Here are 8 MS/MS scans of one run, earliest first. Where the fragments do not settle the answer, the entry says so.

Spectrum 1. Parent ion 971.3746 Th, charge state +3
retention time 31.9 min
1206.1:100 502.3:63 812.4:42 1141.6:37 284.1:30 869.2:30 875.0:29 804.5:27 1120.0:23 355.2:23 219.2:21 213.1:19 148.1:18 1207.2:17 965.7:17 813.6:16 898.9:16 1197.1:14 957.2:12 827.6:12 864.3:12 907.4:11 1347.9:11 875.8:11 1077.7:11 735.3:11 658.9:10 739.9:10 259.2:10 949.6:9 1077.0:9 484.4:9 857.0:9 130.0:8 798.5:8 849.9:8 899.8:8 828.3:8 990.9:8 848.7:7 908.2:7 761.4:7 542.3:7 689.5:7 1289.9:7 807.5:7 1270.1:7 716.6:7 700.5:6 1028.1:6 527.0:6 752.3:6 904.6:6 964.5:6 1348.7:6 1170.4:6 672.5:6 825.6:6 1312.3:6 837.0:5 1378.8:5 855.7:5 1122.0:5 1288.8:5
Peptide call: PASDETREDEADAHEPDDGDEEPDAAE
Match probability: 90%
Fragment assignments: 1206.1 (b_22 2+); 502.3 (y_5); 1141.6 (b_21 2+); 804.5 (b_22 3+); 219.2 (y_2); 148.1 (y_1); 965.7 (prec-H2O 3+); 898.9 (b_25 3+); 1197.1 (b_22-H2O 2+); 827.6 (b_15 2+); 1347.9 (b_25 2+); 658.9 (b_12 2+); 1077.0 (b_20 2+); 990.9 (b_18 2+); 1312.3 (b_24 2+)

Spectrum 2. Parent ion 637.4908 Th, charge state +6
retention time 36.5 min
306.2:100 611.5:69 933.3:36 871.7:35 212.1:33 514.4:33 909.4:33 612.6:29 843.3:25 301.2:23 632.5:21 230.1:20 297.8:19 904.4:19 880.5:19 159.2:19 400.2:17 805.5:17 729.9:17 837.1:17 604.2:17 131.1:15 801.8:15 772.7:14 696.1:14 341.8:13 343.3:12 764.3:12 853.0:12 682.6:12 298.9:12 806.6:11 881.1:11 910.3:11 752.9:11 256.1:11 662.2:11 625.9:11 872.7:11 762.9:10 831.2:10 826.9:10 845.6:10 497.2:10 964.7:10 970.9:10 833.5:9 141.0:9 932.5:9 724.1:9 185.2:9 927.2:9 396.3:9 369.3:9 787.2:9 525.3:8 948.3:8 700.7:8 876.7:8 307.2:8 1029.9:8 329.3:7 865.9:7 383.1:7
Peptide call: ASAALSPASTHQAAQQN[Deamidated]GHQPSHRPGPEPLLAPNAGPR
Match probability: 55%
Runners-up: another sequence or form [45%]
Fragment assignments: 306.2 (y_6 2+); 611.5 (y_6); 212.1 (b_3-H2O); 514.4 (y_5); 612.6 (y_6 iso1); 301.2 (b_4); 230.1 (b_3); 159.2 (b_2); 400.2 (y_4); 131.1 (a_2); 341.8 (y_7 2+); 682.6 (y_7); 141.0 (b_2-H2O); 396.3 (b_5-H2O); 876.7 (y_25 3+); 329.3 (y_3)

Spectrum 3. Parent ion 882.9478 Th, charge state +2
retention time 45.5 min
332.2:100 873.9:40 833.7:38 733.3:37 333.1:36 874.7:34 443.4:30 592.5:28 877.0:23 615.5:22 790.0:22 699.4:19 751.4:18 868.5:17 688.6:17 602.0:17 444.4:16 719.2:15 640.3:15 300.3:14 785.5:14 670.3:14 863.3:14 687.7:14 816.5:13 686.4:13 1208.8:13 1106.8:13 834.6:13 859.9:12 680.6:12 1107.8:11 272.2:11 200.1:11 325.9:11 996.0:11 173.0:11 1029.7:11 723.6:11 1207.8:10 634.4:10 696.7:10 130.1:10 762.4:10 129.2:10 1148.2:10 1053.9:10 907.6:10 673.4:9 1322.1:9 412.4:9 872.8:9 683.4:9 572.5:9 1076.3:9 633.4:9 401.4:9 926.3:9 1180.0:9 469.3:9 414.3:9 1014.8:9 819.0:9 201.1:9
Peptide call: WLGEAGHEVVATAPNGR at M+1
Match probability: 98%
Fragment assignments: 873.9 (prec-H2O 2+); 733.3 (y_15 2+); 443.4 (y_4); 615.5 (y_6); 751.4 (b_7); 300.3 (b_2); 785.5 (y_8); 686.4 (y_7); 272.2 (a_2); 723.6 (a_7); 1207.8 (y_12)

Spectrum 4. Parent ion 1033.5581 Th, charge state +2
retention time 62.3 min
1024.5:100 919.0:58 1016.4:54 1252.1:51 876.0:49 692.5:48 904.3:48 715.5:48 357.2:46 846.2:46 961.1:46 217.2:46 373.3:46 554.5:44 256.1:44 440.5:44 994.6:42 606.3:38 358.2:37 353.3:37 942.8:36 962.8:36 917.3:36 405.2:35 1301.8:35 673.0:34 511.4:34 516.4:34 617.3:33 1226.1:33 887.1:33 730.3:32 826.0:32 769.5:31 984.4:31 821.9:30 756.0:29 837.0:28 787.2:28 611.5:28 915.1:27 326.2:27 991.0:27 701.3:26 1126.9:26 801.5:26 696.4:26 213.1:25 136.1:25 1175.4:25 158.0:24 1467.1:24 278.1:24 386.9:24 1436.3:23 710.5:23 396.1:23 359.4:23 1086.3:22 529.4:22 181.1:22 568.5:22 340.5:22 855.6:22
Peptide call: AAILAAAPGAEEIGDRAEAIR at M+1
Match probability: 80%
Runners-up: another sequence or form [20%]
Fragment assignments: 1024.5 (prec-H2O 2+); 715.5 (y_6); 256.1 (b_3); 440.5 (b_5); 511.4 (b_6)

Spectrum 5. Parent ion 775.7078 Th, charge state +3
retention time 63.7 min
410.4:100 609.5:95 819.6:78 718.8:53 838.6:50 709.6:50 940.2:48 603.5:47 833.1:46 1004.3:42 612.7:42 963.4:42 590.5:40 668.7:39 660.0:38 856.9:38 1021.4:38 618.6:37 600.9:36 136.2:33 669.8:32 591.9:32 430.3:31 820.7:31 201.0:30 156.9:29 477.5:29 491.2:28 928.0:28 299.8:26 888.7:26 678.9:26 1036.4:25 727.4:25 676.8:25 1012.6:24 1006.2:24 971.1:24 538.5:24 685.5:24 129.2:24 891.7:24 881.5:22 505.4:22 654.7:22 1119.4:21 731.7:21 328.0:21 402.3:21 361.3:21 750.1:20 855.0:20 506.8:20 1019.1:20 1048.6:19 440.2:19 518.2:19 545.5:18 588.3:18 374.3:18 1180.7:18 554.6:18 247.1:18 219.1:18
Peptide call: QRYGLPN[Deamidated]DYPMVAPNYAAQR
Match probability: 85%
Runners-up: another sequence or form [15%]
Fragment assignments: 410.4 (y_7 2+); 609.5 (y_11 2+); 819.6 (y_7); 718.8 (b_12 2+); 603.5 (b_10 2+); 668.7 (b_11 2+); 660.0 (b_11-H2O 2+); 1021.4 (y_18 2+); 136.2 (Y immonium); 820.7 (y_7 iso1); 505.4 (b_4); 374.3 (y_3)

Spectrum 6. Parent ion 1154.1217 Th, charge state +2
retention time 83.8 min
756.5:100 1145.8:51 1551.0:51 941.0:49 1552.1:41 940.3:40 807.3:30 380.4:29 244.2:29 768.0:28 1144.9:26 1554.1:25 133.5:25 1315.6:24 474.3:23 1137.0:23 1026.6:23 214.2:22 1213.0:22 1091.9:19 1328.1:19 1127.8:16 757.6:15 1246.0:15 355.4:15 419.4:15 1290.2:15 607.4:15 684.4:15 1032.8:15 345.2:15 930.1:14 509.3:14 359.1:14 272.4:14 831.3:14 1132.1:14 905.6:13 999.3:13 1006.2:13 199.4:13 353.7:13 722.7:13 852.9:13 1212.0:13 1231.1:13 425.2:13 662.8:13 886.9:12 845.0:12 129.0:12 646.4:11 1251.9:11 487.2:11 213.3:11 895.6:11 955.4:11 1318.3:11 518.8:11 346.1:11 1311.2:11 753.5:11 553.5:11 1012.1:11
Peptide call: RGISLPESALALLNDPANETPK at M+1
Match probability: 55%
Runners-up: another sequence or form [45%]
Fragment assignments: 756.5 (y_7); 1551.0 (b_15); 1552.1 (b_15 iso1); 244.2 (y_2); 1144.9 (prec-H2O 2+); 1554.1 (y_15); 474.3 (y_4); 214.2 (b_2); 757.6 (y_7 iso1); 607.4 (b_6-NH3); 345.2 (y_3); 509.3 (b_5-H2O); 129.0 (a_1 or y_1-H2O); 753.5 (b_7)

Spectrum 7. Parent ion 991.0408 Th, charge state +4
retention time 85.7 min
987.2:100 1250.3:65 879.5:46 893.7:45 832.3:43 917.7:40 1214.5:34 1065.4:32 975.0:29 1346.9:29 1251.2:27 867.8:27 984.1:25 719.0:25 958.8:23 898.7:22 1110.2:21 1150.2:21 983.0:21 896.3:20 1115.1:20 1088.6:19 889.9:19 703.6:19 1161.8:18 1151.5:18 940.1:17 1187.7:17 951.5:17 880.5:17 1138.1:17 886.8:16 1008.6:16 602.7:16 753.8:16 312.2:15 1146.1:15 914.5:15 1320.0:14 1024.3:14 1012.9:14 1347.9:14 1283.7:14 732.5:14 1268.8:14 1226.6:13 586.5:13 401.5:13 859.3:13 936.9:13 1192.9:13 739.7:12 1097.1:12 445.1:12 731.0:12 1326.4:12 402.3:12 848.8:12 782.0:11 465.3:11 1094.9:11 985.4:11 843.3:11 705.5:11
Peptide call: LTATAVRVPVFIGHAEAVN[Deamidated]VEFERPISPEQATEILR
Match probability: 65%
Runners-up: another sequence or form [35%]
Fragment assignments: 1250.3 (y_22 2+); 879.5 (y_23 3+); 893.7 (y_15 2+); 832.3 (b_16 2+); 1214.5 (y_21 2+); 1065.4 (y_18 2+); 975.0 (b_19 2+); 898.7 (y_24 3+); 1150.2 (y_20 2+); 1115.1 (y_19 2+); 1088.6 (b_21 2+); 1008.6 (b_10); 1024.3 (b_20 2+); 1268.8 (b_12); 1226.6 (b_23 2+); 401.5 (y_3); 985.4 (y_26 3+)

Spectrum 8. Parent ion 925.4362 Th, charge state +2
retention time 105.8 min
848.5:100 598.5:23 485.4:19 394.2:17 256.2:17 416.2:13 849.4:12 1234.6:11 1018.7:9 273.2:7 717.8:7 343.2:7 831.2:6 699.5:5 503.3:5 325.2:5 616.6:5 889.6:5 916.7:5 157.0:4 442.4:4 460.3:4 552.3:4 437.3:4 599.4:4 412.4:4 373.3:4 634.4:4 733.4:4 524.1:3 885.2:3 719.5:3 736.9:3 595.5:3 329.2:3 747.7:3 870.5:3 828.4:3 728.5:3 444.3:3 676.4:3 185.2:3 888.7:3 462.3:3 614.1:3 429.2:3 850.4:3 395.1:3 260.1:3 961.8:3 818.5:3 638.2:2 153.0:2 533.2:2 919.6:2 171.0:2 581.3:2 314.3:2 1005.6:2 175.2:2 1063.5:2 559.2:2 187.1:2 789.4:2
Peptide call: [Carbamyl]-LVC[Carbamidomethyl]SITDGIPAQDMMR
Match probability: 90%
Fragment assignments: 848.5 (y_7); 598.5 (b_5-H2O); 485.4 (b_4-H2O); 256.2 (b_2); 416.2 (b_3); 849.4 (y_7 iso1); 1234.6 (y_11); 1018.7 (y_9); 699.5 (b_6-H2O); 503.3 (b_4); 889.6 (b_8); 552.3 (y_4); 437.3 (y_3); 599.4 (b_5-H2O iso1); 733.4 (y_6-H2O); 175.2 (y_1)

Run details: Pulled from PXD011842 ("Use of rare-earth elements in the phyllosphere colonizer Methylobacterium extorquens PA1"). The sample under study is from Methylorubrum extorquens PA1. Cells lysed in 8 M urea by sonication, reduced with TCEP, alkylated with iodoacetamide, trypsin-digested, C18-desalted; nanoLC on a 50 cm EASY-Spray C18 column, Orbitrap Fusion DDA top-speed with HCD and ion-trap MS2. Conditions of this sample: strain: PA1; material: bacterial cells. Proteins were digested with trypsin. Fragmentation by HCD; spectra measured on Orbitrap Fusion. Fragment tolerance: 0.5 m/z.